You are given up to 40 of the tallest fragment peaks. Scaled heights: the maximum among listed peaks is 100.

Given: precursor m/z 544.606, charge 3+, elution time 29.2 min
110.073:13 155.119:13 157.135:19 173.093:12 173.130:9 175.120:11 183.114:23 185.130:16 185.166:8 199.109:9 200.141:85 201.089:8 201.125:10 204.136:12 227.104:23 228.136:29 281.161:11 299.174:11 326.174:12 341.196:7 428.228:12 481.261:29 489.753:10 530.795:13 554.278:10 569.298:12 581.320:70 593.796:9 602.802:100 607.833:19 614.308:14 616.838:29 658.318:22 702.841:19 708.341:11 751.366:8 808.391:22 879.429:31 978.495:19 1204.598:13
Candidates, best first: {"NLAEPEVAGHWSHGK": 0.99}
Matched intensity: 67% | Bonds covered: 11 of 14 | Protein match: Kelch domain-containing protein 9 (KLHDC9, Q8NEP7) | Protein positions: 213-227 | Organism: Homo sapiens | Residues the ladder does not order: N1-L2, E4-P5, G14-K15
Labelled peaks:
110.073 13 immonium H
155.119 13 ?
157.135 19 LA-CO internal
173.093 12 AE-CO internal
173.130 9 ?
175.120 11 ?
183.114 23 ?
185.130 16 LA internal
185.166 8 ?
199.109 9 EP-CO internal
200.141 85 a2+
201.089 8 AE internal
201.125 10 ?
204.136 12 y2+
227.104 23 EP internal
228.136 29 b2+
281.161 11 b3-H2O+
299.174 11 b3+
326.174 12 PEV internal
341.196 7 y3+
428.228 12 y4+
481.261 29 ?
489.753 10 y9++
530.795 13 ?
554.278 10 y10++
569.298 12 ?
581.320 70 ?
593.796 9 b11-H2O++
602.802 100 b11++
607.833 19 ?
614.308 14 y5+
616.838 29 ?
658.318 22 y12-H2O++
702.841 19 y13++
708.341 11 ?
751.366 8 y6+
808.391 22 y7+
879.429 31 y8+
978.495 19 y9+
1204.598 13 ?

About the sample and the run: Sampled organism(s): Homo sapiens. Precursors were fragmented using HCD.